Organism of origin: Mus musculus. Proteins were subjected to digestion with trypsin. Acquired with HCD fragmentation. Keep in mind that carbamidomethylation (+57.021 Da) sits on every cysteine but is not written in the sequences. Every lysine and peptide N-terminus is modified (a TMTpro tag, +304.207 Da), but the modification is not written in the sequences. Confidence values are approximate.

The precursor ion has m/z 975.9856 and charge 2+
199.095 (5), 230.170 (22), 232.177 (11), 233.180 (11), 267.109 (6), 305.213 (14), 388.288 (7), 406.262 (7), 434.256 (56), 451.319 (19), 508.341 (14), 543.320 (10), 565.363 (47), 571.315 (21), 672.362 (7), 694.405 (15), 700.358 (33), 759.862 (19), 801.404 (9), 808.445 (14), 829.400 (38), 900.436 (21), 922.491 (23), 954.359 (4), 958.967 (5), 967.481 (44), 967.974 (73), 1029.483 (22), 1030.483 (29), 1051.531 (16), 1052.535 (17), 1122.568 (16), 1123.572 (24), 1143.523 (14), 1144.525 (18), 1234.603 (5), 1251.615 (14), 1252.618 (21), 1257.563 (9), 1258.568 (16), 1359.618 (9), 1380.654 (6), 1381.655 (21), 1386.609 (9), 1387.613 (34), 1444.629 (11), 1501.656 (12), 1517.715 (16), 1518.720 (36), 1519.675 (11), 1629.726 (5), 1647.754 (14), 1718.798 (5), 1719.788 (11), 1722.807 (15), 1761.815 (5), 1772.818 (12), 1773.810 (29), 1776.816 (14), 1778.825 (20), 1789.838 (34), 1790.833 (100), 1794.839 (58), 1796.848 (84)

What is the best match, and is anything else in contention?
EHEEAENNEGGK (confidence 0.99)

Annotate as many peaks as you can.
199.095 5 none
230.170 22 none
232.177 11 none
233.180 11 none
267.109 6 none
305.213 14 whole tag
388.288 7 none
406.262 7 a1+
434.256 56 b1+
451.319 19 y1+
508.341 14 y2+
543.320 10 a2+
565.363 47 y3+
571.315 21 b2+
672.362 7 a3+
694.405 15 y4+
700.358 33 b3+
759.862 19 none
801.404 9 a4+
808.445 14 y5+
829.400 38 b4+
900.436 21 b5+
922.491 23 y6+
954.359 4 none
958.967 5 none
967.481 44 precursor-NH3++
967.974 73 precursor-NH3++ iso1
1029.483 22 b6+
1030.483 29 b6+ iso1
1051.531 16 y7+
1052.535 17 y7+ iso1
1122.568 16 y8+
1123.572 24 none
1143.523 14 b7+
1144.525 18 b7+ iso1
1234.603 5 none
1251.615 14 y9+
1252.618 21 y9+ iso1
1257.563 9 b8+
1258.568 16 none
1359.618 9 none
1380.654 6 y10+
1381.655 21 none
1386.609 9 b9+
1387.613 34 none
1444.629 11 none
1501.656 12 none
1517.715 16 y11+
1518.720 36 none
1519.675 11 none
1629.726 5 none
1647.754 14 none
1718.798 5 none
1719.788 11 none
1722.807 15 none
1761.815 5 none
1772.818 12 none
1773.810 29 none
1776.816 14 none
1778.825 20 none
1789.838 34 none
1790.833 100 none
1794.839 58 none
1796.848 84 none

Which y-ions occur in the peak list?
y1, y2, y3, y4, y5, y6, y7, y8, y9, y10 and y11.

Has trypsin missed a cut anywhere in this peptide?
There are none.

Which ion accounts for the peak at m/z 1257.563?
m/z 1257.563 corresponds to b8+, i.e. the first 8 residues (EHEEAENN), charge 1+.